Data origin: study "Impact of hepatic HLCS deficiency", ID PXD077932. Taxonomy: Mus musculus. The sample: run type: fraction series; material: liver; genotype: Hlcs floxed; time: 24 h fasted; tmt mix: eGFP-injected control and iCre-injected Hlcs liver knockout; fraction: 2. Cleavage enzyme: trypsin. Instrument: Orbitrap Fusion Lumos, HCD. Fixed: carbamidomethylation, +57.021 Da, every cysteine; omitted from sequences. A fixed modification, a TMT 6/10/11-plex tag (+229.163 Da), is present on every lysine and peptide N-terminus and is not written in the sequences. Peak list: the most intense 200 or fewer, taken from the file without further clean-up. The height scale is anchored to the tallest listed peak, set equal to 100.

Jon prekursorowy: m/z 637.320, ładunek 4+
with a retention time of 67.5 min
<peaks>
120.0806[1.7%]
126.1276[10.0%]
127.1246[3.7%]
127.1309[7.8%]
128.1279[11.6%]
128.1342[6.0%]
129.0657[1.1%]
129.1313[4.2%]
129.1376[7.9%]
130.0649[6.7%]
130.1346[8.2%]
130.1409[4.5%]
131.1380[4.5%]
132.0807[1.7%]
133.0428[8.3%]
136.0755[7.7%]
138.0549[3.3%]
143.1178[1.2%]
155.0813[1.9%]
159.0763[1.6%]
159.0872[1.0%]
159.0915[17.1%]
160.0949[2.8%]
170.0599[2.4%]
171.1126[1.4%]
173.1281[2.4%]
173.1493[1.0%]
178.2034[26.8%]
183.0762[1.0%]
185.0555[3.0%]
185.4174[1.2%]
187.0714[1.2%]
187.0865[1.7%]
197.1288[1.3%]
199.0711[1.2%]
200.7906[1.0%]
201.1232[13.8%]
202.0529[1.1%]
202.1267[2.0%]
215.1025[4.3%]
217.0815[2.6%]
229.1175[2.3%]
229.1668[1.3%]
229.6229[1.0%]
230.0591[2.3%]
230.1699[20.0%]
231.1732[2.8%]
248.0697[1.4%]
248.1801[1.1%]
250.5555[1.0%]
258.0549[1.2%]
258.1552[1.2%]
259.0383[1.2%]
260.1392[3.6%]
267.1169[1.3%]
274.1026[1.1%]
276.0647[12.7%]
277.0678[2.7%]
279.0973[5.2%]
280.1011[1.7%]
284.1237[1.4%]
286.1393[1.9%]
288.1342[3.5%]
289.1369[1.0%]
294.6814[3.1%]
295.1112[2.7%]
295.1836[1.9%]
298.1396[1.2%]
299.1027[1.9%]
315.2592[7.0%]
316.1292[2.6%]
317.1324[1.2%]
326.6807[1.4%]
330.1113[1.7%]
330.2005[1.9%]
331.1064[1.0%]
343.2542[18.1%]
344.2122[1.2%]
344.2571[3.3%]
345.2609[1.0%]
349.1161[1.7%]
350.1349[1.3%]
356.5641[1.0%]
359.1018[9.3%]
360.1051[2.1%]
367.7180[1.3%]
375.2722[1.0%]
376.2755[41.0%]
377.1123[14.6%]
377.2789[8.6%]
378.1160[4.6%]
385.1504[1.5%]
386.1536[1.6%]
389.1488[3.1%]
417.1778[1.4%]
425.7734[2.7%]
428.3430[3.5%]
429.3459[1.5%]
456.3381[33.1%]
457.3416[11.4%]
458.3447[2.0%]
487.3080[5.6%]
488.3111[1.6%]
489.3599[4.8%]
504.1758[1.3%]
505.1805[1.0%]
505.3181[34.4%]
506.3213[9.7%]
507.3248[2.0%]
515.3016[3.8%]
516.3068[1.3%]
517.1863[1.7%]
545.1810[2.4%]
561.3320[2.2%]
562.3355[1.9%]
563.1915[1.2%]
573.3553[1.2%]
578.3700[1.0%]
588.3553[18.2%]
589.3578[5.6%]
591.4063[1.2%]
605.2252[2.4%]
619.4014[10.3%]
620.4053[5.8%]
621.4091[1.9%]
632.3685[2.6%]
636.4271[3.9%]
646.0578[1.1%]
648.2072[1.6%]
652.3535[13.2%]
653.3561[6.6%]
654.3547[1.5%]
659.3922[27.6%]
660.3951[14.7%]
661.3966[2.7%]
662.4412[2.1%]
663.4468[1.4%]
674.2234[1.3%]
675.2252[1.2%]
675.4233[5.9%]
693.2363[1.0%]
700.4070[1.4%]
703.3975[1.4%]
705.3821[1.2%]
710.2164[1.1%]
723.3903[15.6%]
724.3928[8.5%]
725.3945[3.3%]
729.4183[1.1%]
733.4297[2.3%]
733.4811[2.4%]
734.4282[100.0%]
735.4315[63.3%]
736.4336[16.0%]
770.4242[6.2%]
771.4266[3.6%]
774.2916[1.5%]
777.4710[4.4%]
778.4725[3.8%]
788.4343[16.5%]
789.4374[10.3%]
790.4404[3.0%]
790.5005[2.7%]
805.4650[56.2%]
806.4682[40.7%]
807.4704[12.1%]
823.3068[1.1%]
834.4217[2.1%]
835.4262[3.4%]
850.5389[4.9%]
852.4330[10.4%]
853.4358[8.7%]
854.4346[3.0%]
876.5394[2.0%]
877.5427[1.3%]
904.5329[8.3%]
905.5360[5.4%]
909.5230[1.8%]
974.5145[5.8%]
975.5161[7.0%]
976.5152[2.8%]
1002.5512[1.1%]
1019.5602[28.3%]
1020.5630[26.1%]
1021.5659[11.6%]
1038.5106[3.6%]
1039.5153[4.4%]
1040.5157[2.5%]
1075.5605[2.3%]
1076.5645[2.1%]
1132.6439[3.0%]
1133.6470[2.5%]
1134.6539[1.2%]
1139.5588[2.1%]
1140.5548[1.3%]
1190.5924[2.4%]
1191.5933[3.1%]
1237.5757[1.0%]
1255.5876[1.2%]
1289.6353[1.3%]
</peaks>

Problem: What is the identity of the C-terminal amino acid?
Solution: K, that is, lysine.

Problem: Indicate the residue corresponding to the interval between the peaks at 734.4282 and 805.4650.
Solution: The gap amounts to 71.0368; the matching residue is alanine (A) at residue mass 71.0371.

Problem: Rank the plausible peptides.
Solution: LIYDAVDICDTWEAM[Oxidation]EK - high, 99%

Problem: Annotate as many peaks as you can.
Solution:
tag reporter 126.1276
tag reporter 127.1246
tag reporter 127.1309
tag reporter 128.1279
tag reporter 128.1342
tag reporter 129.1313
tag reporter 129.1376
tag reporter 130.1346
tag reporter 130.1409
tag reporter 131.1380
Imm-C(cam) 133.0428
Imm-Y 136.0755
int(AV-CO) 143.1178
int(DA-CO) 159.0763
Imm-W 159.0915
Imm-W 13C 160.0949
int(AV) 171.1126
int(DA) 187.0714
int(DT-H2O) 199.0711
int(DI-CO) 201.1232
int(DI-CO) 13C 202.1267
int(VD) 215.1025
int(DT) 217.0815
int(DI) 229.1175
cleaved tag 230.1699
cleaved tag 13C 231.1732
int(CD-CO) 248.0697
int(TW-CO) 260.1392
int(CD) 276.0647
int(CD) 13C 277.0678
int(YD) 279.0973
int(YD) 13C 280.1011
int(DAV) 286.1393
int(TW) 288.1342
int(TW) 13C 289.1369
y3-CH4SO^2 294.6814
y3-CH4SO^2 13C 295.1836
a1 315.2592
int(WE) 316.1292
int(WE) 13C 317.1324
y3^2 326.6807
b1 343.2542
b1 13C 344.2571
b1 13C2 345.2609
int(YDA) 350.1349
int(CDT-H2O) 359.1018
int(CDT-H2O) 13C 360.1051
y1 376.2755
int(CDT) 377.1123
y1 13C 377.2789
int(CDT) 13C 378.1160
int(DIC) 389.1488
int(TWE) 417.1778
a2 428.3430
a2 13C 429.3459
b2 456.3381
b2 13C 457.3416
b2 13C2 458.3447
y2-H2O 487.3080
y2-H2O 13C 488.3111
int(DICD) 504.1758
y2 505.3181
y2 13C 506.3213
y2 13C2 507.3248
int(CDTW) 563.1915
y3-CH4SO 588.3553
y3-CH4SO 13C 589.3578
a3 591.4063
b3 619.4014
b3 13C 620.4053
b3 13C2 621.4091
y3 652.3535
y3 13C 653.3561
y3 13C2 654.3547
y4-CH4SO 659.3922
y4-CH4SO 13C 660.3951
y4-CH4SO 13C2 661.3966
y4-H2O 705.3821
y4 723.3903
y4 13C 724.3928
y4 13C2 725.3945
b4 734.4282
b4 13C 735.4315
b4 13C2 736.4336
a5 777.4710
a5 13C 778.4725
y5-CH4SO 788.4343
y5-CH4SO 13C 789.4374
y5-CH4SO 13C2 790.4404
b5 805.4650
b5 13C 806.4682
b5 13C2 807.4704
y5-H2O 834.4217
y5 852.4330
y5 13C 853.4358
y5 13C2 854.4346
a6 876.5394
a6 13C 877.5427
b6 904.5329
b6 13C 905.5360
y6-CH4SO 974.5145
y6-CH4SO 13C 975.5161
y6-CH4SO 13C2 976.5152
b7 1019.5602
b7 13C 1020.5630
b7 13C2 1021.5659
y6 1038.5106
y6 13C 1039.5153
y6 13C2 1040.5157
y7-CH4SO 1075.5605
y7-CH4SO 13C 1076.5645
b8 1132.6439
b8 13C 1133.6470
b8 13C2 1134.6539
y7 1139.5588
y7 13C 1140.5548
y8-CH4SO 1190.5924
y8-CH4SO 13C 1191.5933